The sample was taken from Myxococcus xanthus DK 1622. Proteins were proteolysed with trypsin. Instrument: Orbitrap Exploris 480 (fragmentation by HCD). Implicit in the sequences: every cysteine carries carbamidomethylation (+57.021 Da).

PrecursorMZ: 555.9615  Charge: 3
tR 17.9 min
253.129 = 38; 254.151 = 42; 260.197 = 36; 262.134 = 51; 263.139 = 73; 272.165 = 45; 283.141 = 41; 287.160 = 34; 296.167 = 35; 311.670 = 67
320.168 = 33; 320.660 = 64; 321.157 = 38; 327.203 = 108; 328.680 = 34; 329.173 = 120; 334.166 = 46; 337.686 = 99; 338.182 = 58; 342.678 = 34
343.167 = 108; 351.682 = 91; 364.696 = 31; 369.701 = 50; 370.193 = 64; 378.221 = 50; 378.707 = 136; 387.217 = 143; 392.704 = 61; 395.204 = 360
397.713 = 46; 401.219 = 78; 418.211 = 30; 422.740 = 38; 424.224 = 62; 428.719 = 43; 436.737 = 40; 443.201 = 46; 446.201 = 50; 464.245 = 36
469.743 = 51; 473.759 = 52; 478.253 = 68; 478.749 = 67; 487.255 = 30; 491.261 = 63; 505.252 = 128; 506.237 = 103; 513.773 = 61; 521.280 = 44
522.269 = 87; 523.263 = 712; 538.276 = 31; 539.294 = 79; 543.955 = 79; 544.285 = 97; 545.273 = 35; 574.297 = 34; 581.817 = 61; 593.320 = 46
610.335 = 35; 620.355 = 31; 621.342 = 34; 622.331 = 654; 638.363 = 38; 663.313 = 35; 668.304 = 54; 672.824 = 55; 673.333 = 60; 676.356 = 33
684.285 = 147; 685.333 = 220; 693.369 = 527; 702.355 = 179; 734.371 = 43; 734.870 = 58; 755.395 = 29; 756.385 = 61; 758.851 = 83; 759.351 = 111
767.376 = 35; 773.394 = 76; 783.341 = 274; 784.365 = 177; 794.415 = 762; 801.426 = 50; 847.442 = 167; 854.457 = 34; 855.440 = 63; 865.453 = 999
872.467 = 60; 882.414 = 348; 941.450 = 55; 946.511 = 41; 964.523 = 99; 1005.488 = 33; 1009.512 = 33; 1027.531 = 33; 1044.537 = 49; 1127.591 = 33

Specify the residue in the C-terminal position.
Arginine, i.e. R.

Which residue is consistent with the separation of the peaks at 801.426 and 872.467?
The match is alanine (A): gap 71.041, residue mass 71.037.

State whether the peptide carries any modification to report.
The answer is no.

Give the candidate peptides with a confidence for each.
- QKGPQYVATAVQGYR	0.99

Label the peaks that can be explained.
y8 = 865.453; y7 = 794.415; y4 = 523.263; y5 = 622.331; y6 = 693.369; y3 = 395.204; b6-NH3 = 685.333; b6 = 702.355; y8-H2O = 847.442; y4-H2O = 505.252; b6-NH3++ = 343.167; y4-NH3 = 506.237; y9 = 964.523; b6++ = 351.682; b5-NH3 = 522.269; b5 = 539.294; b7++ = 401.219; int YV = 263.139; b9-H2O++ = 478.253; b9-NH3++ = 478.749; y5++ = 311.670; b8-NH3 = 855.440; y8-H2O++ = 424.224; b10-H2O++ = 513.773; b7-NH3++ = 392.704; b8 = 872.467; y2 = 338.182; y9-H2O++ = 473.759; y4++ = 262.134; b7 = 801.426; int GPQY = 446.201; b10 = 1044.537; y7++ = 397.713; b5-H2O = 521.280; y9-H2O = 946.511; int GPQ = 283.141; b8++ = 436.737; y2-NH3 = 321.157; b6-H2O++ = 342.678; b8-H2O = 854.457; y10 = 1127.591; b10-NH3 = 1027.531; b9++ = 487.255

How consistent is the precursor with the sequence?
Referenced to the computed m/z of 555.9618, the error is -0.5 ppm.

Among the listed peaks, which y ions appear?
y2, y3, y4, y5, y6, y7, y8, y9 and y10.

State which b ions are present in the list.
b5, b6, b7, b8, b9 and b10.

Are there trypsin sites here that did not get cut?
No cut occurred after K2, so the count is 1.